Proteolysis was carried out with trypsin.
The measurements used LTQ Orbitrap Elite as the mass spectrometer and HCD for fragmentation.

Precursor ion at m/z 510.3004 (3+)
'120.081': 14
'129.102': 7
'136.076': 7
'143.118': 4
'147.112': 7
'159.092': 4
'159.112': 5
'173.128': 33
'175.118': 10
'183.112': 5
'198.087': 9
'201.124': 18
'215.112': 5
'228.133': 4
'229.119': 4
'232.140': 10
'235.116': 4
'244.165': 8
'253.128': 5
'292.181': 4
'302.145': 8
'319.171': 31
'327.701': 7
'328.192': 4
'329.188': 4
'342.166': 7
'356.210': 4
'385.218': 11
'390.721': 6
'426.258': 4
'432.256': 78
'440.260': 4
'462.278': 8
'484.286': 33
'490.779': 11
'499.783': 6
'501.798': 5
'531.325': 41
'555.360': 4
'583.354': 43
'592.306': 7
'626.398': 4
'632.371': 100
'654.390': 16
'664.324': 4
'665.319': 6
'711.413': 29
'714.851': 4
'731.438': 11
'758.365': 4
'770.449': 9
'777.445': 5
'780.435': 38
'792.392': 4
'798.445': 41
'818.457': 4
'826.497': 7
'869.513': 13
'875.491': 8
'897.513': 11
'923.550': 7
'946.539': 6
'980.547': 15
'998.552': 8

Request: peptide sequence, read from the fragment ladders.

Taking the precursor at m/z 510.3004 with its charge of 3+, we get a neutral mass of 1527.879 Da.

y series, read from the C-terminus, beginning at water plus a proton (19.018):
y1 175.118: +156.100 = R
y2 232.140: +57.022 = G
y3 319.171: +87.031 = S
y4 432.256: +113.085 = L/I
y5 531.325: +99.069 = V
y6 632.371: +101.046 = T
y7 731.438: +99.067 = V
y9 875.491: +144.053 = a gap consistent with G + S
From: last y ion; to: whole peptide (MH+); difference: 653.40 = a gap of unknown composition

From a start of one proton (1.007), the b ions read from the N-terminal end:
b ion 385.218: +384.211 = a gap of unknown composition
b ion 484.286: +99.068 = V
b ion 583.354: +99.068 = V
b ion 654.390: +71.036 = A
b ion 711.413: +57.023 = G
b ion 798.445: +87.032 = S
b ion 897.513: +99.068 = V
b ion 998.552: +101.039 = T

That gives <384.211>VVAGSVTVLSGR; these steps do not settle the rest. Read L as L or I.

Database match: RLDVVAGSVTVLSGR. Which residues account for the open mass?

384.211 = RLD (calculated 384.212)
Peptide mass: 1527.873 Da (calculated).

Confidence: very strong, 99%
Ion assignments:
173.128  VT-CO internal
175.118  y1
183.112  VT-H2O internal
201.124  VT internal
215.112  y2-NH3
228.133  VAG internal
229.119  LD internal
232.140  y2
292.181  b5²⁺
302.145  y3-NH3
319.171  y3
327.701  b6²⁺
356.210  b7²⁺
385.218  b3
390.721  b8-H2O²⁺
432.256  y4
484.286  b4
490.779  b10-H2O²⁺
499.783  b10²⁺
531.325  y5
555.360  a5
583.354  b5
626.398  a6
632.371  y6
654.390  b6
711.413  b7
731.438  y7
770.449  a8
780.435  b8-H2O
798.445  b8
869.513  a9
875.491  y9
897.513  b9
980.547  b10-H2O
998.552  b10